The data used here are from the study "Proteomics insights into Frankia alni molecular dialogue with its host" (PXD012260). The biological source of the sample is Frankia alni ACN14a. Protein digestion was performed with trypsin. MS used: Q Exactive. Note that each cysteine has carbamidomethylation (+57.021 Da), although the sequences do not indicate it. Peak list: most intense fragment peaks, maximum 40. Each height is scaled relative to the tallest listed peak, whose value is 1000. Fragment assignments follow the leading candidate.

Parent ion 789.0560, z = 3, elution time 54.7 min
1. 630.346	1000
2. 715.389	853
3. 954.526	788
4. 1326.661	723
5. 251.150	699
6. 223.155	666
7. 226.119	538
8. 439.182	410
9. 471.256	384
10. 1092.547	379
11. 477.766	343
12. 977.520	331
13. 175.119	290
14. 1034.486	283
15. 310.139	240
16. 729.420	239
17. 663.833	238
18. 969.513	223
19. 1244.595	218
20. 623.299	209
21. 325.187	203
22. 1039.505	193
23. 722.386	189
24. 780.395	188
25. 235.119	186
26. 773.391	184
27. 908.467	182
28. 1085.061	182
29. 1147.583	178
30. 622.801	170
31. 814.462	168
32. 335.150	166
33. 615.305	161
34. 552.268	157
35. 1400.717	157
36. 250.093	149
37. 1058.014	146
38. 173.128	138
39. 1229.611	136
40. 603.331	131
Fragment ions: 175.119: y1; 223.155: a2; 235.119: int PH; 251.150: b2; 615.305: y10 2+; 663.833: y11 2+; 715.389: y6; 722.386: b7; 814.462: y7; 908.467: b8; 977.520: y8; 1039.505: b9; 1058.014: y18 2+; 1092.547: y9; 1229.611: y10; 1326.661: y11
Best candidate: HLGIATEWMPHDYVPWSLGR (0.99)
Mods: none; Molecular formula: C110H157N29O28S; Calculated mass: 2364.1474 Da; Precursor mass error: -0.5 ppm; Explained intensity: 45%; Bond coverage: 10 of 19; Protein's organism: Frankia alni; Measured neutral mass: 2364.146 Da